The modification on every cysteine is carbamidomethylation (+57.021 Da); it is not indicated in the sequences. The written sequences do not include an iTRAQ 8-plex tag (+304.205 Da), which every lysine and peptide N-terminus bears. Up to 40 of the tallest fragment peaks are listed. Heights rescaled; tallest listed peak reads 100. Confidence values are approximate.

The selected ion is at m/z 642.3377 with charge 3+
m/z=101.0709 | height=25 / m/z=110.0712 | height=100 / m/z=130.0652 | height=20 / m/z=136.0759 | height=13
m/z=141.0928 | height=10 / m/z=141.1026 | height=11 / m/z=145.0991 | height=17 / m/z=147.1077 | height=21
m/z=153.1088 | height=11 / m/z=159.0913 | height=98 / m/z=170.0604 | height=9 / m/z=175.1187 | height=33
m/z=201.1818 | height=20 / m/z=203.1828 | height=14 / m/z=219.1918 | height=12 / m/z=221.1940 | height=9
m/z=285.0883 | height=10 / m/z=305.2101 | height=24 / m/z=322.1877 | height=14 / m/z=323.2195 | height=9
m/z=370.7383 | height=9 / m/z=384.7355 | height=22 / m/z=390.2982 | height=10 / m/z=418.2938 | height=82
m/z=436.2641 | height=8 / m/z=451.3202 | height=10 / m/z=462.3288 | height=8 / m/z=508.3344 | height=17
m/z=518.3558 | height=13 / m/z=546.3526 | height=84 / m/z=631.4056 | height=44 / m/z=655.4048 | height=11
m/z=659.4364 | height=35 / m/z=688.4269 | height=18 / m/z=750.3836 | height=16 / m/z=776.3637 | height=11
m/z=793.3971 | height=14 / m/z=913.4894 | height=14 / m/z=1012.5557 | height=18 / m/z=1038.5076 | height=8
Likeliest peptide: LQIWDTAGQ(deam)ERFR
Match confidence: 0.85
Competing matches: none of these, probability 0.15
Formula: C79[13C]7H133N24[15N]O25
Calculated mass: 1924.0110 Da
Mass error: -10.2 ppm
Share of listed intensity explained: 47%
Cleavages seen: 6 of 12
Precursor neutral mass: 1923.991 Da
Marked peaks: [(159.0913, "imm(W)"), (546.3526, "b2+"), (418.2938, "b1+"), (659.4364, "b3+"), (175.1187, "y1+"), (101.0709, "imm(Q)"), (305.2101, "tag ion"), (793.3971, "y6+"), (322.1877, "y2+"), (518.3558, "a2+"), (776.3637, "y6-NH3+"), (390.2982, "a1+")]

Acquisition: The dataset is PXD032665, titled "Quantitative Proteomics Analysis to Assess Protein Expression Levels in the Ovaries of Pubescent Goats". The sample is from Capra hircus. Sample details: strain: Anhui white goat; material: ovary; itraq mix: prepubertal and pubertal ovaries. Protease for the digest: trypsin. Spectrometer: Q Exactive HF.